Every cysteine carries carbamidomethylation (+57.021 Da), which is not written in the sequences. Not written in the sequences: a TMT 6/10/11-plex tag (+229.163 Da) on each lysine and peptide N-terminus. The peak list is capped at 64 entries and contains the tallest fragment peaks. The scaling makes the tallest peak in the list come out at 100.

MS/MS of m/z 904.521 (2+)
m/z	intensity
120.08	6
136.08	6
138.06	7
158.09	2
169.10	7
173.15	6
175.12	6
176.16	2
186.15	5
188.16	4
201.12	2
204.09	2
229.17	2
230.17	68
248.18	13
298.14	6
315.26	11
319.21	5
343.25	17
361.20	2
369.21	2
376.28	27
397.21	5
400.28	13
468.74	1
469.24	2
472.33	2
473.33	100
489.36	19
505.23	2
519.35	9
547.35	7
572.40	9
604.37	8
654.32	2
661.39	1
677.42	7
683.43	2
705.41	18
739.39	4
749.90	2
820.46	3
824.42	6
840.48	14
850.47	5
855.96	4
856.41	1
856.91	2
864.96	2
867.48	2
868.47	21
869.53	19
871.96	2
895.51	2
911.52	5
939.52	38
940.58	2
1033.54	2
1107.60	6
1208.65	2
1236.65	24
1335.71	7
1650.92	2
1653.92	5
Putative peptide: LGFGTYAPAEVPK - 0.99
Modifications: only the fixed ones
Theoretical neutral mass: 1807.0286 Da
Matched intensity: 79%
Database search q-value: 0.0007
Cleavage: one end was not made by the enzyme
Ion assignments:
y1: 376.28
y2: 473.33
y3: 572.40
y6: 869.53
b1: 343.25
b2: 400.28
b3: 547.35
b4: 604.37
b5: 705.41
b6: 868.47
b7: 939.52
b9: 1107.60
b10: 1236.65
b11: 1335.71
y4-H2O: 683.43
b6-H2O: 850.47
a1: 315.26
a3: 519.35
a5: 677.42
a6: 840.48
a7: 911.52
a10: 1208.65
prec-H2O(2+): 895.51
internal AP: 169.10
internal PAE: 298.14
internal PAEV: 397.21
Imm-F: 120.08
Imm-Y: 136.08
whole tag: 230.17

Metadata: The analysed material came from Homo sapiens. Digest: trypsin. The peptide ions were fragmented by HCD; the mass spectrometer was Q Exactive.